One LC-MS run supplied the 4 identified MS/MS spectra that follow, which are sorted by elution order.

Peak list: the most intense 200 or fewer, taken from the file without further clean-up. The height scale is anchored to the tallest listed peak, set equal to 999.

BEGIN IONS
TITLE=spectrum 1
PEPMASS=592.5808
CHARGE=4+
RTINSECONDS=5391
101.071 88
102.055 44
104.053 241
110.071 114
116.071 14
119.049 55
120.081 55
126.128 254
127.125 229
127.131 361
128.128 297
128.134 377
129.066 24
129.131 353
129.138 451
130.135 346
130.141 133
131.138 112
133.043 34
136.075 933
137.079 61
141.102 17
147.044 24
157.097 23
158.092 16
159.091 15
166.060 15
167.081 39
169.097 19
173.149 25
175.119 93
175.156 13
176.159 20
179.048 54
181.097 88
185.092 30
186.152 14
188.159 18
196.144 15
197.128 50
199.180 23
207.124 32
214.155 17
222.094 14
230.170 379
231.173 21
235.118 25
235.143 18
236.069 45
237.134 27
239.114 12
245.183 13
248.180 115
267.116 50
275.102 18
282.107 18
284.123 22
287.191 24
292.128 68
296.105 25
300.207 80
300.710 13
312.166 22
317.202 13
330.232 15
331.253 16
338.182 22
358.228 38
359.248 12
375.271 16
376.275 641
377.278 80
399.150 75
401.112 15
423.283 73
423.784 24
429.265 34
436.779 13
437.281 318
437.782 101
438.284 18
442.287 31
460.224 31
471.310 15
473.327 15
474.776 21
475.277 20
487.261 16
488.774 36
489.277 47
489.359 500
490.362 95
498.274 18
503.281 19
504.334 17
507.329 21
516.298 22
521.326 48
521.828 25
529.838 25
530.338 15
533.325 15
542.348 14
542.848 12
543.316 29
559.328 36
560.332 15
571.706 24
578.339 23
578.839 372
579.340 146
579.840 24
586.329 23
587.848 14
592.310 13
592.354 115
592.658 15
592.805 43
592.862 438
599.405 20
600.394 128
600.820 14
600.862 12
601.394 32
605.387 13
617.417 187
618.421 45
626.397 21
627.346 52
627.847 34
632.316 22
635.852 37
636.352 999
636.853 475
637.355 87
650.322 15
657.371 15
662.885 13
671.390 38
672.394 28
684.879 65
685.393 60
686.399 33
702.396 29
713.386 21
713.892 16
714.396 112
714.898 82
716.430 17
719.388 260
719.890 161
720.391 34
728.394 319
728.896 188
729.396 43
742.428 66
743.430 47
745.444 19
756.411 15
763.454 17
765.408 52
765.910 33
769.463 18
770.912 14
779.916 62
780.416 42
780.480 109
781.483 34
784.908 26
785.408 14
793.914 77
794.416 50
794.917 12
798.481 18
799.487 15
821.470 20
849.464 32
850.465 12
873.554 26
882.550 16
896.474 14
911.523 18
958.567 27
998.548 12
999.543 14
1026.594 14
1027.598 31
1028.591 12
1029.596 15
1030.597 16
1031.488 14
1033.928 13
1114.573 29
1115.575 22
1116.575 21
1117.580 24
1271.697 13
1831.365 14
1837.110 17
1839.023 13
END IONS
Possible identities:
#1 [TMT6plex]-GAASK[TMT6plex]PADDPSMYQLK[TMT6plex] isolated at M+1, 99%
Ions assigned:
m/z 101.071: imm(Q)
m/z 104.053: imm(M)
m/z 126.128: reporter
m/z 127.125: reporter
m/z 127.131: reporter
m/z 128.128: reporter
m/z 128.134: reporter
m/z 129.131: reporter
m/z 129.138: reporter
m/z 130.135: reporter
m/z 130.141: reporter
m/z 131.138: reporter
m/z 136.075: imm(Y)
m/z 137.079: imm(Y)+i
m/z 141.102: int PA-CO
m/z 157.097: int PS-CO
m/z 167.081: int PS-H2O
m/z 169.097: int PA
m/z 185.092: int PS
m/z 230.170: whole tag
m/z 231.173: whole tag+i
m/z 245.183: y(2)^2
m/z 284.123: int PAD
m/z 287.191: b(1)
m/z 292.128: int YQ
m/z 330.232: a(2)
m/z 358.228: b(2)
m/z 359.248: y(1)-NH3
m/z 376.275: y(1)
m/z 377.278: y(1)+i
m/z 399.150: int PADD
m/z 429.265: b(3)
m/z 437.281: b(5)^2
m/z 437.782: b(5)^2+i
m/z 438.284: b(5)^2+2i
m/z 489.359: y(2)
m/z 490.362: y(2)+i
m/z 516.298: b(4)
m/z 521.326: b(7)^2
m/z 521.828: b(7)^2+i
m/z 542.348: int SK[TMT6plex]P
m/z 578.839: b(8)^2
m/z 579.340: b(8)^2+i
m/z 579.840: b(8)^2+2i
m/z 599.405: y(3)-H2O
m/z 600.394: y(3)-NH3
m/z 601.394: y(3)-NH3+i
m/z 617.417: y(3)
m/z 618.421: y(3)+i
m/z 627.346: b(9)-H2O^2
m/z 627.847: b(9)-H2O^2+i
m/z 636.352: b(9)^2
m/z 636.853: b(9)^2+i
m/z 637.355: b(9)^2+2i
m/z 684.879: b(10)^2
m/z 719.388: b(11)-H2O^2
m/z 719.890: b(11)-H2O^2+i
m/z 720.391: b(11)-H2O^2+2i
m/z 728.394: b(11)^2
m/z 728.896: b(11)^2+i
m/z 729.396: b(11)^2+2i
m/z 763.454: y(4)-NH3
m/z 780.480: y(4)
m/z 781.483: y(4)+i
m/z 784.908: b(12)-H2O^2
m/z 785.408: b(12)-H2O^2+i
m/z 793.914: b(12)^2
m/z 794.416: b(12)^2+i
m/z 794.917: b(12)^2+2i
m/z 873.554: b(5)
m/z 911.523: y(5)
m/z 998.548: y(6)
m/z 999.543: y(6)+i
m/z 1271.697: b(9)

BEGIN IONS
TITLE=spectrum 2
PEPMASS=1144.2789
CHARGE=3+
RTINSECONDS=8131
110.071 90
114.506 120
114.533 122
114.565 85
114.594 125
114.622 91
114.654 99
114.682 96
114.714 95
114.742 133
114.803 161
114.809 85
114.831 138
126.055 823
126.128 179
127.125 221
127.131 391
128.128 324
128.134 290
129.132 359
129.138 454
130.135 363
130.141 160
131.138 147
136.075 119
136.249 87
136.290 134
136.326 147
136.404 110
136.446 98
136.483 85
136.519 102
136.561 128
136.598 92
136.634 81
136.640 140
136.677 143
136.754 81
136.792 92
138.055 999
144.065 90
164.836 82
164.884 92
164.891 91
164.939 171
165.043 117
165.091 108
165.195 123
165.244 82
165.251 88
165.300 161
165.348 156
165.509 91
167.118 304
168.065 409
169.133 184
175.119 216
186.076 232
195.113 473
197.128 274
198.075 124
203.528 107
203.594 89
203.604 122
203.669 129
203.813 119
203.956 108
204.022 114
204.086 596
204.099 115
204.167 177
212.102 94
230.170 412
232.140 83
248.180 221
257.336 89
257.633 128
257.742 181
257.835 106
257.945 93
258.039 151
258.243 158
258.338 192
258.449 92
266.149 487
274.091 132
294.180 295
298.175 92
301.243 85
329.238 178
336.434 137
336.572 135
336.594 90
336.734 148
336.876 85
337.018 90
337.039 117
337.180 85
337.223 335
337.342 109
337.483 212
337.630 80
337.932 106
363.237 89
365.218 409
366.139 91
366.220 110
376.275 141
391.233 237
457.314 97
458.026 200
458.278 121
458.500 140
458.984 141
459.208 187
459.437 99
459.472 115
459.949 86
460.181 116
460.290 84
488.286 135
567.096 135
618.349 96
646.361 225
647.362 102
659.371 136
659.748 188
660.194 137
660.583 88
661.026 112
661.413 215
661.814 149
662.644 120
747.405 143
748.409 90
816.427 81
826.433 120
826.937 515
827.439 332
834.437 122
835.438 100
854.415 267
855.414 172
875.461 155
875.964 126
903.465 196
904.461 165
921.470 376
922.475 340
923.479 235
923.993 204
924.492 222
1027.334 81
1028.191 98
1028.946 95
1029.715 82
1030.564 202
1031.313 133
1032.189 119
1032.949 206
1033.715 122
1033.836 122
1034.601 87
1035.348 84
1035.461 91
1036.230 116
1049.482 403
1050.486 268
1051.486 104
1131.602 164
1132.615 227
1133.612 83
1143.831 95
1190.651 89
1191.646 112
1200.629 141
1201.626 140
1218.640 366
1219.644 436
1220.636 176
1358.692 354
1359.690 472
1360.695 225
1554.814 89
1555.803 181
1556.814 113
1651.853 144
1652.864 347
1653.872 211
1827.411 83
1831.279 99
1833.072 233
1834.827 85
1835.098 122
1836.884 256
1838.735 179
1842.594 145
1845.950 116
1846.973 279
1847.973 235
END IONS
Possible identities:
#1 [TMT6plex]-VSTETSSPLSPPAVPPPPVPVLPGTSSSQTER isolated at M+3, 90%
Ions assigned:
m/z 126.128: reporter
m/z 127.125: reporter
m/z 127.131: reporter
m/z 128.128: reporter
m/z 128.134: reporter
m/z 129.132: reporter
m/z 129.138: reporter
m/z 130.135: reporter
m/z 130.141: reporter
m/z 131.138: reporter
m/z 175.119: y(1)
m/z 230.170: whole tag
m/z 301.243: a(1)
m/z 329.238: b(1)
m/z 646.361: b(4)
m/z 647.362: b(4)+i
m/z 747.405: b(5)
m/z 748.409: b(5)+i
m/z 816.427: b(6)-H2O
m/z 826.433: y(16)^2
m/z 826.937: y(16)^2+i
m/z 827.439: y(16)^2+2i
m/z 834.437: b(6)
m/z 835.438: b(6)+i
m/z 903.465: b(7)-H2O
m/z 904.461: b(7)-H2O+i
m/z 921.470: b(7)
m/z 922.475: b(7)+i
m/z 923.479: b(7)+2i
m/z 1049.482: y(10)
m/z 1050.486: y(10)+i
m/z 1051.486: y(10)+2i
m/z 1131.602: b(9)
m/z 1132.615: b(9)+i
m/z 1133.612: b(9)+2i
m/z 1200.629: b(10)-H2O
m/z 1201.626: b(10)-H2O+i
m/z 1218.640: b(10)
m/z 1219.644: b(10)+i
m/z 1220.636: b(10)+2i
m/z 1358.692: y(13)
m/z 1359.690: y(13)+i
m/z 1360.695: y(13)+2i
m/z 1554.814: y(15)
m/z 1651.853: y(16)
m/z 1652.864: y(16)+i
m/z 1653.872: y(16)+2i
m/z 1845.950: y(18)

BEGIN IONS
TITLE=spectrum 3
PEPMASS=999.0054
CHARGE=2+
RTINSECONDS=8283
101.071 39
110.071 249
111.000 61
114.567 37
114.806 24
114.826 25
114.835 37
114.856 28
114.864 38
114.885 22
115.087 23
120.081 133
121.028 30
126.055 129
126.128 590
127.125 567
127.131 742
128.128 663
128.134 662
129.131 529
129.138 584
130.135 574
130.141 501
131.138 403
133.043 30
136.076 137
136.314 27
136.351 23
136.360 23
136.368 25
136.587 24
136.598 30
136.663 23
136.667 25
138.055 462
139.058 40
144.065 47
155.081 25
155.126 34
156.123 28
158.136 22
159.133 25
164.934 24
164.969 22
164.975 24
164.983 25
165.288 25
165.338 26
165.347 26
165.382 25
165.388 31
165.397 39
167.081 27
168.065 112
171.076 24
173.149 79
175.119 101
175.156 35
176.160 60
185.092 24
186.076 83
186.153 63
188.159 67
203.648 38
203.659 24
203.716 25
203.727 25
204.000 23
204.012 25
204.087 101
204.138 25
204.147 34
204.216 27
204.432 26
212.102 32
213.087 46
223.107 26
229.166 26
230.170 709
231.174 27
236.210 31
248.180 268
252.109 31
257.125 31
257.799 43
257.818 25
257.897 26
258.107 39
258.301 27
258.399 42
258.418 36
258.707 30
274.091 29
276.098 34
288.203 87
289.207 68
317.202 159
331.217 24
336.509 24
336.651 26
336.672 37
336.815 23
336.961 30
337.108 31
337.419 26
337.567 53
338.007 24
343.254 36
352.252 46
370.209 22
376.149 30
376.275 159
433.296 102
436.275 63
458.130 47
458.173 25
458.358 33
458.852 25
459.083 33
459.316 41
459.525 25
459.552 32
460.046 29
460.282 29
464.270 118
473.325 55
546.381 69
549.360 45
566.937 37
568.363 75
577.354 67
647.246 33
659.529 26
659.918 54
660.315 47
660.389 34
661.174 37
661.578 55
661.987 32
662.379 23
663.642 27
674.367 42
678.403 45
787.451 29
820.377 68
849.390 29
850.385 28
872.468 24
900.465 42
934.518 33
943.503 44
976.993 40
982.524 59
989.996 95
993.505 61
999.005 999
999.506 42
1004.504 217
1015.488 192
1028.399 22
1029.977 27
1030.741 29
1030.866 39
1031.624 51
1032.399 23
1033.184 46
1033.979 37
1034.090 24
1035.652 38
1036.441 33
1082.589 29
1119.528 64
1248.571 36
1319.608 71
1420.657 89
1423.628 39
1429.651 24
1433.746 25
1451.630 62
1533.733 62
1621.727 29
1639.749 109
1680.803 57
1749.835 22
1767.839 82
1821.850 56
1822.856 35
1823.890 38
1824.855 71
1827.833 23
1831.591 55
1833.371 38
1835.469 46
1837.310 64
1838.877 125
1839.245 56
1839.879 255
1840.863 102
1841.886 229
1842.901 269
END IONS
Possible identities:
#1 [TMT6plex]-SFLTAEDC[Carbamidomethyl]FELGK[TMT6plex] + a sodium ion in place of a proton (+21.982 Da) (site open), 90%
Ions assigned:
m/z 120.081: imm(F)
m/z 126.128: reporter
m/z 127.125: reporter
m/z 127.131: reporter
m/z 128.128: reporter
m/z 128.134: reporter
m/z 129.131: reporter
m/z 129.138: reporter
m/z 130.135: reporter
m/z 130.141: reporter
m/z 131.138: reporter
m/z 133.043: imm(C(cam))
m/z 230.170: whole tag
m/z 231.174: whole tag+i
m/z 317.202: b(1)
m/z 376.275: y(1)
m/z 433.296: y(2)
m/z 436.275: a(2)
m/z 464.270: b(2)
m/z 546.381: y(3)
m/z 549.360: a(3)
m/z 577.354: b(3)
m/z 660.389: b(4)-H2O
m/z 678.403: b(4)
m/z 982.524: y(6)
m/z 989.996: prec-H2O^2
m/z 999.005: prec^2
m/z 999.506: prec^2+i
m/z 1015.488: b(7)
m/z 1119.528: y(7)
m/z 1248.571: y(8)
m/z 1319.608: y(9)
m/z 1420.657: y(10)
m/z 1423.628: a(10)
m/z 1451.630: b(10)
m/z 1533.733: y(11)
m/z 1621.727: b(12)
m/z 1680.803: y(12)

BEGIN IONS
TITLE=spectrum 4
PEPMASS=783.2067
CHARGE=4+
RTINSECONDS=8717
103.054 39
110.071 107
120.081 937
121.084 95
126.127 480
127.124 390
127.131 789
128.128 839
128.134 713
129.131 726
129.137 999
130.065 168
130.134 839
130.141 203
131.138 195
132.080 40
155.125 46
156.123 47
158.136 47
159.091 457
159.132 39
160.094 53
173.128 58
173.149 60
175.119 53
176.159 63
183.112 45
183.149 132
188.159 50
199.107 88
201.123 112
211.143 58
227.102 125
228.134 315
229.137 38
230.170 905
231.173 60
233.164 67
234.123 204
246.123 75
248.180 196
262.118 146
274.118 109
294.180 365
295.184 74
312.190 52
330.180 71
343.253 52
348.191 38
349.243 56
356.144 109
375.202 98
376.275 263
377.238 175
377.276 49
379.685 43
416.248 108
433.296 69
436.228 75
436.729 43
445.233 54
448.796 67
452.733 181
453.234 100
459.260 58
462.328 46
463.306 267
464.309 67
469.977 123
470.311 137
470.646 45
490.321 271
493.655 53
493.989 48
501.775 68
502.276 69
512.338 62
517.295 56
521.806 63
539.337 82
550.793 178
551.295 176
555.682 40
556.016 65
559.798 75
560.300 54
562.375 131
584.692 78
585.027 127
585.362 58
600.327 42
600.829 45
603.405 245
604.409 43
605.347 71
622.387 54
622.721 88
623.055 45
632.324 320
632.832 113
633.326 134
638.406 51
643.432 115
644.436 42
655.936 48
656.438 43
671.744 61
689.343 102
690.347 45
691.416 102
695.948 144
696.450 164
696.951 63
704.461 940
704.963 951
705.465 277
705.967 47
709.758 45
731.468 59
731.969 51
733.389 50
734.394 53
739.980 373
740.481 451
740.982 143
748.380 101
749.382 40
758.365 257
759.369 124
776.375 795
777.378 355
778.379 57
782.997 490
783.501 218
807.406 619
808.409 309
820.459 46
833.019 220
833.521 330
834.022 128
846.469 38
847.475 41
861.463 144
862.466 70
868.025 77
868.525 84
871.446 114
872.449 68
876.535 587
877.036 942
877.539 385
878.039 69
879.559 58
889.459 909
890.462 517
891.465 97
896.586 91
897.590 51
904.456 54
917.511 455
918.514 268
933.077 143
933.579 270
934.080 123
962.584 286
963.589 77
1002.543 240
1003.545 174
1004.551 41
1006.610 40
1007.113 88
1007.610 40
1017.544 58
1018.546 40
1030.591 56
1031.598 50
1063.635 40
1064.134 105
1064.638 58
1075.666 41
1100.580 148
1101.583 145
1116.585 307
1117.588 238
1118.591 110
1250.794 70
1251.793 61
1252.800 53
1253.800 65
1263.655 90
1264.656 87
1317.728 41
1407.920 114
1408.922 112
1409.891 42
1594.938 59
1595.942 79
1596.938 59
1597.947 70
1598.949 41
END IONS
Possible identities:
#1 [TMT6plex]-WTDGSIINFISWAPGK[TMT6plex]PRPIGK[TMT6plex] isolated at M+2, 99%
Ions assigned:
m/z 120.081: imm(F)
m/z 121.084: imm(F)+i
m/z 126.127: reporter
m/z 127.124: reporter
m/z 127.131: reporter
m/z 128.128: reporter
m/z 128.134: reporter
m/z 129.131: reporter
m/z 129.137: reporter
m/z 130.134: reporter
m/z 130.141: reporter
m/z 131.138: reporter
m/z 159.091: imm(W)
m/z 160.094: imm(W)+i
m/z 173.128: int SI-CO
m/z 183.112: int SI-H2O
m/z 183.149: int PI-CO
m/z 201.123: int SI
m/z 211.143: int PI
m/z 228.134: int IN
m/z 229.137: int IN+i
m/z 230.170: whole tag
m/z 231.173: whole tag+i
m/z 234.123: int NF-CO
m/z 246.123: int SW-CO
m/z 262.118: int NF
m/z 274.118: int SW
m/z 330.180: int FIS-H2O
m/z 348.191: int FIS
m/z 375.202: int INF
m/z 376.275: y(1)
m/z 377.276: y(1)+i
m/z 416.248: b(1)
m/z 433.296: y(2)
m/z 448.796: y(6)^2
m/z 469.977: y(9)^3
m/z 470.311: y(9)^3+i
m/z 470.646: y(9)^3+2i
m/z 493.655: y(10)^3
m/z 493.989: y(10)^3+i
m/z 512.338: int PGK[TMT6plex]
m/z 517.295: b(2)
m/z 555.682: y(11)^3
m/z 556.016: y(11)^3+i
m/z 584.692: y(12)^3
m/z 585.027: y(12)^3+i
m/z 585.362: y(12)^3+2i
m/z 622.387: y(13)^3
m/z 622.721: y(13)^3+i
m/z 623.055: y(13)^3+2i
m/z 632.324: b(3)
m/z 633.326: b(3)+i
m/z 643.432: y(4)
m/z 644.436: y(4)+i
m/z 655.936: y(8)^2
m/z 656.438: y(8)^2+i
m/z 689.343: b(4)
m/z 690.347: b(4)+i
m/z 695.948: y(9)-NH3^2
m/z 696.450: y(9)-NH3^2+i
m/z 696.951: y(9)-NH3^2+2i
m/z 704.461: y(9)^2
m/z 704.963: y(9)^2+i
m/z 705.465: y(9)^2+2i
m/z 705.967: y(9)^2+3i
m/z 731.468: y(10)-NH3^2
m/z 731.969: y(10)-NH3^2+i
m/z 739.980: y(10)^2
m/z 740.481: y(10)^2+i
m/z 740.982: y(10)^2+2i
m/z 748.380: a(5)
m/z 749.382: a(5)+i
m/z 758.365: b(5)-H2O
m/z 759.369: b(5)-H2O+i
m/z 776.375: b(5)
m/z 777.378: b(5)+i
m/z 778.379: b(5)+2i
m/z 833.019: y(11)^2
m/z 833.521: y(11)^2+i
m/z 834.022: y(11)^2+2i
m/z 861.463: a(6)
m/z 862.466: a(6)+i
m/z 868.025: y(12)-NH3^2
m/z 868.525: y(12)-NH3^2+i
m/z 871.446: b(6)-H2O
m/z 872.449: b(6)-H2O+i
m/z 876.535: y(12)^2
m/z 877.036: y(12)^2+i
m/z 877.539: y(12)^2+2i
m/z 878.039: y(12)^2+3i
m/z 879.559: y(6)-NH3
m/z 889.459: b(6)
m/z 890.462: b(6)+i
m/z 891.465: b(6)+2i
m/z 896.586: y(6)
m/z 897.590: y(6)+i
m/z 933.077: y(13)^2
m/z 933.579: y(13)^2+i
m/z 934.080: y(13)^2+2i
m/z 1002.543: b(7)
m/z 1003.545: b(7)+i
m/z 1004.551: b(7)+2i
m/z 1006.610: y(14)^2
m/z 1007.113: y(14)^2+i
m/z 1007.610: y(14)^2+2i
m/z 1063.635: y(15)^2
m/z 1064.134: y(15)^2+i
m/z 1064.638: y(15)^2+2i
m/z 1116.585: b(8)
m/z 1117.588: b(8)+i
m/z 1118.591: b(8)+2i
m/z 1263.655: b(9)
m/z 1264.656: b(9)+i
m/z 1407.920: y(9)
m/z 1408.922: y(9)+i

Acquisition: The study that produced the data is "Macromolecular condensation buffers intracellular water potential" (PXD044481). The analysed material came from Mus musculus. Primary mouse lung fibroblasts were adapted for two weeks to different temperatures and medium osmolarities to study proteome and phosphoproteome adaptation to changes in water potential. Ten samples (five conditions in duplicate) were TMT-labelled, pooled and fractionated. Conditions of this sample: material: primary lung fibroblasts; tmt channels: control, hypoosmotic, hyperosmotic, low temperature, high temperature (duplicates) mixed in one run. enzyme=trypsin. Precursors were fragmented using HCD; instrument: Q Exactive.